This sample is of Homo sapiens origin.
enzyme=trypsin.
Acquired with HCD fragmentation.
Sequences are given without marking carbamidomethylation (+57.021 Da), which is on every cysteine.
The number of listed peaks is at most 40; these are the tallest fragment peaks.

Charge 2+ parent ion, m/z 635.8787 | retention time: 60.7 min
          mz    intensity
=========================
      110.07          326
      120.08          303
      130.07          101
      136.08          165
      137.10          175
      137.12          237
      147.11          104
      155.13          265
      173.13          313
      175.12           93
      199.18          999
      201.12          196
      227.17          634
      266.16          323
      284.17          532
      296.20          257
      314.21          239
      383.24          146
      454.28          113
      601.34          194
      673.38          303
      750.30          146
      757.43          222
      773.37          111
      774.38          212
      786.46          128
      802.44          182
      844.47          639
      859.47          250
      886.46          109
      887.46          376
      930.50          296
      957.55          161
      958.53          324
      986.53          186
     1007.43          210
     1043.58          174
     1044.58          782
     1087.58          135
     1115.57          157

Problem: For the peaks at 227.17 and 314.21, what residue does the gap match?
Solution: The separation is 87.04, consistent with serine (S) at residue mass 87.03.

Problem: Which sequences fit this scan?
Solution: LLSLSGVFAVHK (0.99)

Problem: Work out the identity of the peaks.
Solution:
immonium H 110.07
immonium F 120.08
y1 147.11
int LS-CO 173.13
a2 199.18
int LS 201.12
b2 227.17
y2-H2O 266.16
y2 284.17
b3-H2O 296.20
b3 314.21
y3 383.24
y4 454.28
y5 601.34
y7 757.43
y8 844.47
y9 957.55
y10 1044.58
Probably mixed in: RLFQQILSAVDYCHR (3+, m/z 636.00): y1 175.12, b5 673.38, y5 750.30, b6 786.46, y8 1007.43